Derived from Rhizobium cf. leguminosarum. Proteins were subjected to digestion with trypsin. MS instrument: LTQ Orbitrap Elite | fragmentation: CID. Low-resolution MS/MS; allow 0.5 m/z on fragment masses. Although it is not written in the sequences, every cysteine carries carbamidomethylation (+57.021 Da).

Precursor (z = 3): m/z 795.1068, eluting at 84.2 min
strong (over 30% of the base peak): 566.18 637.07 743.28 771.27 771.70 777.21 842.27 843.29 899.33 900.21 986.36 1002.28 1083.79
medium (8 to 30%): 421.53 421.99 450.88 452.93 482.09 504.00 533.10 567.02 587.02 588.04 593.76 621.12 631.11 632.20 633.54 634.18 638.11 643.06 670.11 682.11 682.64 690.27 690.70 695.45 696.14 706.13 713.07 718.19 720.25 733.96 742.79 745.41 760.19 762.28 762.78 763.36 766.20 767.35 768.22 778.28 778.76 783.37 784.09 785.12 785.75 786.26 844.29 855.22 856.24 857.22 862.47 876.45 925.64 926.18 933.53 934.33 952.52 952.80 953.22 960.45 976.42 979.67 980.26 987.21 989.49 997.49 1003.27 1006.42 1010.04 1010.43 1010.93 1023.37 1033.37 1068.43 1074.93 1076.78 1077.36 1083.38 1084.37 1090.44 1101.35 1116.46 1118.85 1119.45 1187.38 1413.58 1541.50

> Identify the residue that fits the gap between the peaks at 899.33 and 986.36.
The residue mass of serine (S) is 87.03, which matches the gap of 87.03.

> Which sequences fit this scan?
* SFGVLKPGGQLISISGPPDPAFAK (99%)

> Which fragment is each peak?
  533.10 y5
  842.27 y8 +PPD
  899.33 y9 +G
  986.36 y10 +S
  593.76 y12++ +SI
  876.45 y18++
  632.20 b6
  786.26 b8 +PG
  743.28 b15++
  771.70 b16++ +G
  1010.04 b21++
  1083.79 b22++ +F
  900.21 y9 13C
  987.21 y10 13C

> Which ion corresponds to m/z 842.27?
m/z 842.27: y8, the last 8 residues (PPDPAFAK), charge 1+.